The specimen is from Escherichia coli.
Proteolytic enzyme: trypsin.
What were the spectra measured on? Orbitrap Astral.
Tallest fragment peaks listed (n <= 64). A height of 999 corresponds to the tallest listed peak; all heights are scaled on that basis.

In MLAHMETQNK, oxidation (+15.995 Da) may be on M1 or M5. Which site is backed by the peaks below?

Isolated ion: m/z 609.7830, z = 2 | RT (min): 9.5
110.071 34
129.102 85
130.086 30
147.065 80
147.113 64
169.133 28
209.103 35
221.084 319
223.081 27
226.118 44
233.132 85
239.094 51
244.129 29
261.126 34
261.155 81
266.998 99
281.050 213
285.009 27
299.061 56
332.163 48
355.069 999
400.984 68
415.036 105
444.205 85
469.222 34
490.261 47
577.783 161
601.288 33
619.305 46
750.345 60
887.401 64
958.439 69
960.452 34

Modification site M1, peptide M[Oxidation]LAHMETQNK. Fits M1, not M5: y7²⁺ at 444.205, y7 at 887.401 and y8 at 958.439.

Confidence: 0.99
Interpreted peaks: {"147.113": "y1", "261.155": "y2", "490.261": "y4", "619.305": "y5", "750.345": "y6", "887.401": "y7", "444.205": "y7²⁺", "958.439": "y8", "261.126": "b2", "332.163": "b3", "469.222": "b4", "129.102": "y1-H2O", "130.086": "y1-NH3", "244.129": "y2-NH3", "601.288": "y5-H2O", "233.132": "a2", "577.783": "precursor-CH4SO²⁺", "110.071": "imm. H"}